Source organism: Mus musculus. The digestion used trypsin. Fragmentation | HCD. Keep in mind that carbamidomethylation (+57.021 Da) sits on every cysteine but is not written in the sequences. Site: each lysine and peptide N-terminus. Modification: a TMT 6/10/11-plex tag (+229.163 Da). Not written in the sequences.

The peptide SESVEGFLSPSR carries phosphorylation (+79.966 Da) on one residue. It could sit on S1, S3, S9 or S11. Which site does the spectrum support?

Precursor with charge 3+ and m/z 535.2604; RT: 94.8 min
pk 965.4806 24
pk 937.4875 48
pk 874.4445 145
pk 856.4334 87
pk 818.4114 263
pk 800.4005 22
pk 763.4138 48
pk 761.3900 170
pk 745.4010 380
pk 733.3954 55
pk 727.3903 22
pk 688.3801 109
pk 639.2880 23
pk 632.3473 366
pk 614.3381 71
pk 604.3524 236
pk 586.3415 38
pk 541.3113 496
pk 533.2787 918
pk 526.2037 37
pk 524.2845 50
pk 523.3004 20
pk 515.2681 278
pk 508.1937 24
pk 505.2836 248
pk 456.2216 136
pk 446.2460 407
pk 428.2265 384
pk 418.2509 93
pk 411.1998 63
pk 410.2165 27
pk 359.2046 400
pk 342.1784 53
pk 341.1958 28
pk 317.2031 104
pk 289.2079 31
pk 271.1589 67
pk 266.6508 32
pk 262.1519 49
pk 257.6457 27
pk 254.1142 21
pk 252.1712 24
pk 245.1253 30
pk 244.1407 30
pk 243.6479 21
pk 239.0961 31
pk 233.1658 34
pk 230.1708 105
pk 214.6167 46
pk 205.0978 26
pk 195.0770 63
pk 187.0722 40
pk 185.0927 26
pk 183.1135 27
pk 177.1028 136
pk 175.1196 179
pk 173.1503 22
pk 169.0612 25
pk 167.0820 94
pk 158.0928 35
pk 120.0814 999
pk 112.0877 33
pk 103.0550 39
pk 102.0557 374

So it is S9: SESVEGFLS(+79.97)PSR. Checked against y2 at 262.1519 and y3 at 359.2046: S9 fits, no fit for S11. Take b3 at 533.2787, b4 at 632.3473 and b6 at 818.4114: this evidence fits S9 and not S3. The observation of b2 at 446.2460, b3 at 533.2787 and b4 at 632.3473 is consistent with S9 and inconsistent with S1.

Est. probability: 0.99
Peak assignments: imm(F) 120.0814, b3 533.2787, y5-H3PO4 541.3113, b2 446.2460, y3 359.2046, y7-H3PO4 745.4010, imm(E) 102.0557, b4 632.3473, b3-H2O 515.2681, b6 818.4114, a3 505.2836, a4 604.3524, y1 175.1196, b5 761.3900, y8-H3PO4 874.4445, int. GF-CO 177.1028, y6-H3PO4 688.3801, intact tag 230.1708, b1 317.2031, int. PS-H2O 167.0820, a2 418.2509, b4-H2O 614.3381, y5-H3PO4^2+ 271.1589, a5 733.3954, y3-NH3 342.1784, y2 262.1519, a7 937.4875, y4-H3PO4^2+ 214.6167, int. EG 187.0722, y4 526.2037, y1-NH3 158.0928, imm(R-NH3) 112.0877, a1 289.2079, y2-H2O 244.1407, y2-NH3 245.1253, y3-H2O 341.1958, int. PS 185.0927, int. GF 205.0978, int. EG-H2O 169.0612, y4-H2O 508.1937, b7 965.4806, y5 639.2880, b6-H2O 800.4005